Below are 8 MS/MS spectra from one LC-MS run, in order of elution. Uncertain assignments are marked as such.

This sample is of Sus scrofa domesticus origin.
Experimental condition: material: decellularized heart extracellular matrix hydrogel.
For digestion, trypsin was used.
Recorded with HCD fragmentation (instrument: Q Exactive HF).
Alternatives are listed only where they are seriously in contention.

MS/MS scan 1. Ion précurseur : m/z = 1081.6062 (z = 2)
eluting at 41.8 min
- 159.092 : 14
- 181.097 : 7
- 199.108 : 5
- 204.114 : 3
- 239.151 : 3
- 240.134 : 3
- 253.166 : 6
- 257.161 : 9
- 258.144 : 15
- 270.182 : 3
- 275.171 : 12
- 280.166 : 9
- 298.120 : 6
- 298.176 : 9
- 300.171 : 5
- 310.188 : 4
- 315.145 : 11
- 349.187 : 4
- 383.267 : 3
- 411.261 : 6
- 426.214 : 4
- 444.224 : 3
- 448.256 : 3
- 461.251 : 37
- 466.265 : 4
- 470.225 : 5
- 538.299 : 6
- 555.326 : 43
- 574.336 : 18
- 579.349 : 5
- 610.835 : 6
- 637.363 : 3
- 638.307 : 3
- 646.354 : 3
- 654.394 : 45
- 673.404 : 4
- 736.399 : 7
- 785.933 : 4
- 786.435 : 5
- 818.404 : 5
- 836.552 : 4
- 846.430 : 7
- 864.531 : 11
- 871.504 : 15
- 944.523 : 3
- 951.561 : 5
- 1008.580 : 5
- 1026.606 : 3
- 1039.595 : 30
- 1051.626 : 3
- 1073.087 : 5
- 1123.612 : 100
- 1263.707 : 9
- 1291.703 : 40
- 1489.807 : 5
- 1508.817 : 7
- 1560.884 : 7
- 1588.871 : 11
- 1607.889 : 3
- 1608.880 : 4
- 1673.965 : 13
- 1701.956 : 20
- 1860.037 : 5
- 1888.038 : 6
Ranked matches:
#1 [Carbamidomethyl]-LRLDVPISGDPAPTVIWQK (possible)
#2 LRLD[Carbamidomethyl]VPISGDPAPTVIWQK (unlikely)
Observed mass: 2161.198 Da
Identified fragments, assuming the first: 159.092 imm(W), 181.097 internal PT-H2O, 199.108 internal PT, 257.161 y2-H2O, 258.144 y2-NH3, 275.171 y2, 280.166 internal PIS-H2O, 298.176 internal PIS, 300.171 internal IW, 310.188 b2-NH3, 315.145 internal WQ, 411.261 internal PTVI, 444.224 y3-NH3, 461.251 y3, 466.265 internal PAPTV, 470.225 internal PISGD, 538.299 b4-NH3, 555.326 b4, 574.336 y4, 579.349 internal PAPTVI, 610.835 b11++, 637.363 b5-NH3, 646.354 b12++, 654.394 b5, 673.404 y5, 736.399 b14-H2O++, 785.933 b15-H2O++, 786.435 b15-H2O++ 13C, 864.531 b7, 871.504 y7, 944.523 b17++, 951.561 b8, 1008.580 b9, 1039.595 y9, 1073.087 parent-NH3++, 1123.612 b10, 1263.707 a12, 1291.703 b12, 1489.807 b14, 1508.817 y14, 1560.884 a15, 1588.871 b15, 1607.889 y15, 1608.880 y15 13C, 1673.965 a16, 1701.956 b16, 1860.037 a17, 1888.038 b17

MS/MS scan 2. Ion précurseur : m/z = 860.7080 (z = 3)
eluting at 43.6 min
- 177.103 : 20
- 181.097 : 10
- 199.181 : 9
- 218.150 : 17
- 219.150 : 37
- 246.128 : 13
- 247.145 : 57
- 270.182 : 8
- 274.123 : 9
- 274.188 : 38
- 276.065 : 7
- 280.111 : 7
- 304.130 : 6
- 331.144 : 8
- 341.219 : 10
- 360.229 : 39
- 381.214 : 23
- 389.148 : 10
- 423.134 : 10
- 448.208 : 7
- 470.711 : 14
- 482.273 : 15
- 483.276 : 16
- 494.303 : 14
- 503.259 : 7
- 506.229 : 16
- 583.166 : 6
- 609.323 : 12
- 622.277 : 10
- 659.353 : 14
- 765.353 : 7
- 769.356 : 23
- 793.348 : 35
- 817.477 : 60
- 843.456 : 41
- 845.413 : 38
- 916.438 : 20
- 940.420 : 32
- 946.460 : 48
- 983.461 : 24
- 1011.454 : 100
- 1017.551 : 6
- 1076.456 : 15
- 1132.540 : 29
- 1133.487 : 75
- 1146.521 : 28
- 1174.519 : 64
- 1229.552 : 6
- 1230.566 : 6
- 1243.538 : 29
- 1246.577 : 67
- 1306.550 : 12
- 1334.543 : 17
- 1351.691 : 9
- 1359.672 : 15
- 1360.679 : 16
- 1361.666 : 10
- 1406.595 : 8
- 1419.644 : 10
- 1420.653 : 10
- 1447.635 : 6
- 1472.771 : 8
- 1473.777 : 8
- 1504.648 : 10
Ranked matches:
#1 [Carbamidomethyl]-FTSRDEFAYC[Carbamidomethyl]LGC[Carbamidomethyl]FC[Carbamidomethyl]DLYAK (possible)
#2 FTSRDE[Carbamidomethyl]FAYC[Carbamidomethyl]LGC[Carbamidomethyl]FC[Carbamidomethyl]DLYAK (unlikely)
Observed mass: 2579.102 Da
Identified fragments, assuming the first: 177.103 a1, 218.150 y2, 246.128 internal C[Carbamidomethyl]L-CO, 274.123 internal C[Carbamidomethyl]L, 276.065 internal C[Carbamidomethyl]D, 331.144 internal C[Carbamidomethyl]LG, 381.214 y3, 389.148 internal C[Carbamidomethyl]DL, 423.134 internal FC[Carbamidomethyl]D, 470.711 b7++, 494.303 y4, 506.229 b8++, 583.166 internal C[Carbamidomethyl]FC[Carbamidomethyl]D, 609.323 y5, 765.353 a6, 769.356 y6, 793.348 b6, 916.438 y7, 940.420 b7, 983.461 a8, 1011.454 b8, 1076.456 y8, 1133.487 y9, 1146.521 a9, 1174.519 b9, 1229.552 y10-NH3, 1246.577 y10, 1306.550 a10, 1334.543 b10, 1406.595 y11, 1419.644 a11, 1420.653 a11 13C, 1447.635 b11, 1504.648 b12

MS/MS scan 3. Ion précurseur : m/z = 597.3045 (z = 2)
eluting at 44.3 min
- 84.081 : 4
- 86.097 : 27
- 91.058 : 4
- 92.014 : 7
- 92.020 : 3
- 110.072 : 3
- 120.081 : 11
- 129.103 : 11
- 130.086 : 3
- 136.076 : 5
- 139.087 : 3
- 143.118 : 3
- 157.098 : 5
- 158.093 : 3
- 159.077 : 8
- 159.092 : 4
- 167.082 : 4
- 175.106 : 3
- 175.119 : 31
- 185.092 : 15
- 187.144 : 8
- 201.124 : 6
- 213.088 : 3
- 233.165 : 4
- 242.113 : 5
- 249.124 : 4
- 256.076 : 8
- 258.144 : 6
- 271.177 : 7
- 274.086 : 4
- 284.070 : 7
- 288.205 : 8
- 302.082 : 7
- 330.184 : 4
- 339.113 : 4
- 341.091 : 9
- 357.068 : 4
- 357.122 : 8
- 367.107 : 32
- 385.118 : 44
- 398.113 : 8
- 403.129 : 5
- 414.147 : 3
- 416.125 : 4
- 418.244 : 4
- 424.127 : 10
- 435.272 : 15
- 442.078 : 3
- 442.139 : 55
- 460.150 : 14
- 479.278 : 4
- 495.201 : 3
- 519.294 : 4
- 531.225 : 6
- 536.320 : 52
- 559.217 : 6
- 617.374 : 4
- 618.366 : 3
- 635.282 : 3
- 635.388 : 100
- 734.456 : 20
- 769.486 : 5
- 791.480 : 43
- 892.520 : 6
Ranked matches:
#1 C[Pyro-carbamidomethyl]GTTGVVTFIR (likely)
Observed mass: 1192.594 Da
Identified fragments: 86.097 imm(L/I), 120.081 imm(F), 129.103 internal GV-CO, 157.098 internal GV, 158.093 y1-NH3, 159.077 internal GT, 175.119 y1, 201.124 internal VT, 249.124 internal TF, 258.144 internal TGV, 271.177 y2-NH3, 274.086 a3, 284.070 b3-H2O, 288.205 y2, 302.082 b3, 385.118 b4-H2O, 403.129 b4, 418.244 y3-NH3, 435.272 y3, 442.139 b5-H2O, 460.150 b5, 519.294 y4-NH3, 531.225 a6, 536.320 y4, 559.217 b6, 617.374 y5-H2O, 618.366 y5-NH3, 635.388 y5, 734.456 y6, 791.480 y7, 892.520 y8

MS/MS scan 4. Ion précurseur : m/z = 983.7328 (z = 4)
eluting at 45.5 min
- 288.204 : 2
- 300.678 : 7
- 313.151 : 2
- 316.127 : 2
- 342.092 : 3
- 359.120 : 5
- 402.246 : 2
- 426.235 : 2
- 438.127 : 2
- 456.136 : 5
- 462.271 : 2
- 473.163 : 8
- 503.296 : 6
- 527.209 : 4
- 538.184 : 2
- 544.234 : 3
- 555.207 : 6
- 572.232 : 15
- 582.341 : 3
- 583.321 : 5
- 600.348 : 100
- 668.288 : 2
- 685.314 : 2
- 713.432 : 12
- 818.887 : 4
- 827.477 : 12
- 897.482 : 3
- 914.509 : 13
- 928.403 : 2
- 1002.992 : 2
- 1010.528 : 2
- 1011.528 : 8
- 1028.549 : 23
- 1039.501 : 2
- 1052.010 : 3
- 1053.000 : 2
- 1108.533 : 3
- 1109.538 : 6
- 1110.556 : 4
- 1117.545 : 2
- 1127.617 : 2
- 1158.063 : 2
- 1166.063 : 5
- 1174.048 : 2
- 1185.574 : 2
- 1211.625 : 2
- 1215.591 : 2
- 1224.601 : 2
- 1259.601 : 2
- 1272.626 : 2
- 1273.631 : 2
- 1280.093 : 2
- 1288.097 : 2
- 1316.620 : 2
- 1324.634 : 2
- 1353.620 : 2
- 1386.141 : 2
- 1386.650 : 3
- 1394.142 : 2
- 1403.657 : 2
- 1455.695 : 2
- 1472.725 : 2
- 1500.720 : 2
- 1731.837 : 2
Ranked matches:
#1 DNENVINEFSSELEKH[Carbamidomethyl]QLYIDETVNSNIPTNLR (possible)
#2 DNENVINEFSSELEK[Carbamidomethyl]HQLYIDETVNSNIPTNLR (unlikely)
#3 DNENVINEFSSE[Carbamidomethyl]LEKHQLYIDETVNSNIPTNLR (unlikely)
#4 DNENVINEFSSELE[Carbamidomethyl]KHQLYIDETVNSNIPTNLR (unlikely)
Observed mass: 3930.902 Da
Identified fragments, assuming the first: 288.204 y2, 300.678 y5++, 313.151 internal PTN, 316.127 internal NSN, 342.092 b3-NH3, 359.120 b3, 402.246 y3, 426.235 internal NIPT, 456.136 b4-NH3, 473.163 b4, 503.296 y4, 544.234 a5, 555.207 b5-NH3, 572.232 b5, 582.341 y5-H2O, 583.321 y5-NH3, 600.348 y5, 668.288 b6-NH3, 685.314 b6, 713.432 y6, 827.477 y7, 897.482 y8-NH3, 914.509 y8, 928.403 b8, 1011.528 y9-NH3, 1028.549 y9, 1127.617 y10, 1174.048 b19++, 1288.097 b21++, 1394.142 b23-H2O++, 1455.695 y13-NH3, 1472.725 y13

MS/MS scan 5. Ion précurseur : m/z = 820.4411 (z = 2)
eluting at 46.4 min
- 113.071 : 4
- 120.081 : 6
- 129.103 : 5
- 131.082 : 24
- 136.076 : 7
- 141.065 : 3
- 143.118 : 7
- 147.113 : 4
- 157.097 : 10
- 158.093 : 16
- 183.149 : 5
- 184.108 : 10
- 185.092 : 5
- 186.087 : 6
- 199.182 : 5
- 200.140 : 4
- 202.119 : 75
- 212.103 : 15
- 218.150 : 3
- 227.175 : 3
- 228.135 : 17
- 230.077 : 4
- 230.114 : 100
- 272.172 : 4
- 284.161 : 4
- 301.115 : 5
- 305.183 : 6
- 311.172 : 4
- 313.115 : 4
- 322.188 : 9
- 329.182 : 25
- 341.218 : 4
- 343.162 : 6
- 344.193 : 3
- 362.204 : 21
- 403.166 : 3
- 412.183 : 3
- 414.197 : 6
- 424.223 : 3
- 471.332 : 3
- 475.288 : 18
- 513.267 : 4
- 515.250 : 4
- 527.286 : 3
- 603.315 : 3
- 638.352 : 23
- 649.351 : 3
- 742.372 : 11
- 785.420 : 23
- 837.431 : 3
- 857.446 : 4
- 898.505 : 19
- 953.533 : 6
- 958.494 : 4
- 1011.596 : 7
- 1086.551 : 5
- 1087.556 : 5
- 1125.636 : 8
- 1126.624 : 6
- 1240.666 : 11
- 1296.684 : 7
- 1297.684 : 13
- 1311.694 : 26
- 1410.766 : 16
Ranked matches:
#1 [Carbamidomethyl]-TAVADNLLFYLGSAK (likely)
Observed mass: 1638.868 Da
Identified fragments: 120.081 imm(F), 129.103 y1-H2O, 131.082 a1, 136.076 imm(Y), 147.113 y1, 199.182 internal LL-CO, 200.140 y2-H2O, 202.119 a2, 212.103 b2-H2O, 218.150 y2, 227.175 internal LL, 228.135 internal NL, 230.077 internal DN, 230.114 b2, 301.115 internal ADN, 305.183 y3, 311.172 b3-H2O, 329.182 b3, 341.218 internal NLL, 343.162 internal DNL, 344.193 y4-H2O, 362.204 y4, 414.197 internal ADNL, 424.223 internal LFY, 475.288 y5, 515.250 b5, 638.352 y6, 742.372 b7, 785.420 y7, 898.505 y8, 1011.596 y9, 1125.636 y10, 1240.666 y11, 1311.694 y12, 1410.766 y13

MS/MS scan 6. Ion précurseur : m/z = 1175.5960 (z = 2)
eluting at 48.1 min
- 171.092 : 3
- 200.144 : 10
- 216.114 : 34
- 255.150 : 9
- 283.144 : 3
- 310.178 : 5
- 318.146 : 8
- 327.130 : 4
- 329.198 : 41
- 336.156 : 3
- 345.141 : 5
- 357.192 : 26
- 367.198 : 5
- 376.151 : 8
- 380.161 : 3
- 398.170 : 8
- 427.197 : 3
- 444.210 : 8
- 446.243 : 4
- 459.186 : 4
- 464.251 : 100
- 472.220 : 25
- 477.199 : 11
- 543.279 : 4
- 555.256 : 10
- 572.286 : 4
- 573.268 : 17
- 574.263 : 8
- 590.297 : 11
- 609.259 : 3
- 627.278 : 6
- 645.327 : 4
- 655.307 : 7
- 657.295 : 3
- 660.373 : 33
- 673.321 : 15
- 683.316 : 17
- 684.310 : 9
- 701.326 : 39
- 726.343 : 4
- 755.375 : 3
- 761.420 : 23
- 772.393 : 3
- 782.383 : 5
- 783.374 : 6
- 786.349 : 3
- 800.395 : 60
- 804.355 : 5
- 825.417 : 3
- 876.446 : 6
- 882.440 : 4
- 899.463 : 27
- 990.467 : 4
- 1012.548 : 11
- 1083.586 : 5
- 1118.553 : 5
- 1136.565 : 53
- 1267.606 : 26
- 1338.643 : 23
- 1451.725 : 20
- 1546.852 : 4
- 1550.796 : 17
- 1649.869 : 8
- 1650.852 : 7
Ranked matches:
#1 [Carbamidomethyl]-WLDTQVVLAMPYDTPVPGYK (likely)
Observed mass: 2349.177 Da
Identified fragments: 216.114 a1, 310.178 y2, 318.146 internal PGY, 327.130 internal DTQ-H2O, 329.198 a2, 345.141 internal DTQ, 357.192 b2, 367.198 y3, 376.151 internal PYD, 444.210 internal DTQV, 446.243 y4-H2O, 464.251 y4, 472.220 b3, 477.199 internal PYDT, 555.256 b4-H2O, 573.268 b4, 660.373 y6, 673.321 internal PYDTPV, 683.316 b5-H2O, 701.326 b5, 761.420 y7, 782.383 b6-H2O, 783.374 b6-NH3, 800.395 b6, 876.446 y8, 882.440 b7-NH3, 899.463 b7, 1012.548 b8, 1083.586 b9, 1118.553 y10-H2O, 1136.565 y10, 1267.606 y11, 1338.643 y12, 1451.725 y13, 1550.796 y14, 1649.869 y15

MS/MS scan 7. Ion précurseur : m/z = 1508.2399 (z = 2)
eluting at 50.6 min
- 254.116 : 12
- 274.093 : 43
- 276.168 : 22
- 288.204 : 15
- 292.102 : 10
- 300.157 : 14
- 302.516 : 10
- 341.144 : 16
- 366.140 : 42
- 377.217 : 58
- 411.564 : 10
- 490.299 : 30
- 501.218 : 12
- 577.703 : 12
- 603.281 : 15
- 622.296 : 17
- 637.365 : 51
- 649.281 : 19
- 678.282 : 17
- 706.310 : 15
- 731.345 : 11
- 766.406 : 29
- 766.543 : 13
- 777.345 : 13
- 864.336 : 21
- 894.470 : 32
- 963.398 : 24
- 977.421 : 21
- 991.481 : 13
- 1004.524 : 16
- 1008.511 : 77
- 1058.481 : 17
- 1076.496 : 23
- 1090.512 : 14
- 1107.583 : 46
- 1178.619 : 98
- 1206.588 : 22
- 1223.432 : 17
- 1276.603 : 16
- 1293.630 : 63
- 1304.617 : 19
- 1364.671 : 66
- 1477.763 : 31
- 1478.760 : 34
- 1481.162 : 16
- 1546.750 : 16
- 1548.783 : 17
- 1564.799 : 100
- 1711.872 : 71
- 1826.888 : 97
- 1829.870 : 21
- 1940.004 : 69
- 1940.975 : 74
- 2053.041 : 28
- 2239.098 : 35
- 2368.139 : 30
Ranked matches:
#1 VPS[Formyl]SSYGAGELLDFSLADAVNQEFLTTR (unlikely)
#2 VPSS[Formyl]SYGAGELLDFSLADAVNQEFLTTR (unlikely)
#3 VPSSS[Formyl]YGAGELLDFSLADAVNQEFLTTR (unlikely)
Observed mass: 3014.465 Da
Identified fragments, assuming the first: 276.168 y2, 300.157 internal GEL, 377.217 y3, 490.299 y4, 637.365 y5, 649.281 b6, 706.310 b7, 766.406 y6, 777.345 b8, 894.470 y7, 963.398 b10, 991.481 y8-NH3, 1008.511 y8, 1058.481 b11-H2O, 1076.496 b11, 1107.583 y9, 1178.619 y10, 1276.603 y11-NH3, 1293.630 y11, 1304.617 b13, 1364.671 y12, 1477.763 y13, 1478.760 y13 13C, 1564.799 y14, 1711.872 y15, 1826.888 y16, 1940.004 y17, 2053.041 y18, 2239.098 y20

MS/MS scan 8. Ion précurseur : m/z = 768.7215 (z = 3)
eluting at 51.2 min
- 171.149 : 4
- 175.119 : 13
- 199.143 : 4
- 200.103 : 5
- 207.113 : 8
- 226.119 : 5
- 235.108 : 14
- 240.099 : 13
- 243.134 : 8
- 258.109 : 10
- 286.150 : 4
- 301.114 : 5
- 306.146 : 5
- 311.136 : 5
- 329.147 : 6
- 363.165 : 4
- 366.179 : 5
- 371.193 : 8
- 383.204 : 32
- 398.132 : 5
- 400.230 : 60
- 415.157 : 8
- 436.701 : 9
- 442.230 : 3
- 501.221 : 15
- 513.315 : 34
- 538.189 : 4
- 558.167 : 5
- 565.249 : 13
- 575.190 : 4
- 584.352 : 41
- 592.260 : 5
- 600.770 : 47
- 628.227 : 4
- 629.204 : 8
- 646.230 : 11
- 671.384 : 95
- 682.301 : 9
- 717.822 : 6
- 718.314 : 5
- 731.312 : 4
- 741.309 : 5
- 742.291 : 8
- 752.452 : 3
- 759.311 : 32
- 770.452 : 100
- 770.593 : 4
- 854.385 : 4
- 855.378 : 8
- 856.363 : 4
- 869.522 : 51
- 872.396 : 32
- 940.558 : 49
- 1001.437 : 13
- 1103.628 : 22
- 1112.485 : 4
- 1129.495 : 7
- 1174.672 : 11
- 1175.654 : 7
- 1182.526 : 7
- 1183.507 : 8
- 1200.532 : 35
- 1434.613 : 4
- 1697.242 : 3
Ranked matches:
#1 N[Deamidated]GQNC[Carbamidomethyl]ALLEQAYAVVSALPQR selected as M+1 (probable)
#2 NGQ[Deamidated]NC[Carbamidomethyl]ALLEQAYAVVSALPQR selected as M+1 (unlikely)
Elemental formula: C98H159N29O33S | Calculated monoisotopic mass: 2302.1376 Da | Observed mass: 2303.143 Da (M+1 peak)
Identified fragments, assuming the first: 171.149 internal VV-CO, 175.119 y1, 199.143 internal VV, 200.103 internal QA, 207.113 internal AY-CO, 226.119 internal PQ, 235.108 internal AY, 240.099 internal EQ-H2O, 243.134 internal LE, 258.109 internal EQ, 286.150 y2-NH3, 301.114 b3, 306.146 internal AYA, 311.136 internal EQA-H2O, 329.147 internal EQA, 363.165 internal QAY, 371.193 internal LEQ, 383.204 y3-NH3, 398.132 b4-NH3, 400.230 y3, 415.157 b4, 442.230 internal LEQA, 513.315 y4, 558.167 b5-NH3, 575.190 b5, 584.352 y5, 629.204 b6-NH3, 646.230 b6, 671.384 y6, 731.312 a7, 742.291 b7-NH3, 759.311 b7, 770.452 y7, 854.385 b8-H2O, 869.522 y8, 872.396 b8, 940.558 y9, 1001.437 b9, 1103.628 y10, 1129.495 b10, 1182.526 b11-H2O, 1183.507 b11-NH3, 1200.532 b11